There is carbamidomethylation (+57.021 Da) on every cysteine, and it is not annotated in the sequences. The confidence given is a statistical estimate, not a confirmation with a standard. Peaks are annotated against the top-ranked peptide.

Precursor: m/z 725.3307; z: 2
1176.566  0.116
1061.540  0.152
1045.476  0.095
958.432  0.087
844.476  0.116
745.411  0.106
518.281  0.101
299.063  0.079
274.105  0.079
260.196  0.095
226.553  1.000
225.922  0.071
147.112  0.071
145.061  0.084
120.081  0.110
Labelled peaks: 145.06 [b2], 147.11 [y1], 260.20 [y2], 274.11 [b3], 518.28 [y4], 745.41 [y6], 844.48 [y7], 1061.54 [y9], 1176.57 [y10]
Candidates:
1. SGEDGCVNLEELK (confidence 99%)
Chemical formula: C58H96N16O25S
Monoisotopic mass: 1448.6453 Da
Precursor mass error: +1.0 ppm
Backbone bonds with an ion: 8 of 12
Protein: Probable glycine dehydrogenase (decarboxylating) subunit 2 (gcvPB, A0A1M7SHY2)
Location: 183-195
Order not fixed by the main ion series: S1-G2, G5-C6, N8-L9

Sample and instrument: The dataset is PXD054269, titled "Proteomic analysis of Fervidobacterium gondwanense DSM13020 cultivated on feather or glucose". The biological material was derived from Fervidobacterium gondwanense DSM 13020. Experimental condition: strain: DSM 13020; genome: CP126501. Proteins were cut into peptides with trypsin. Acquired on Orbitrap Exploris 480.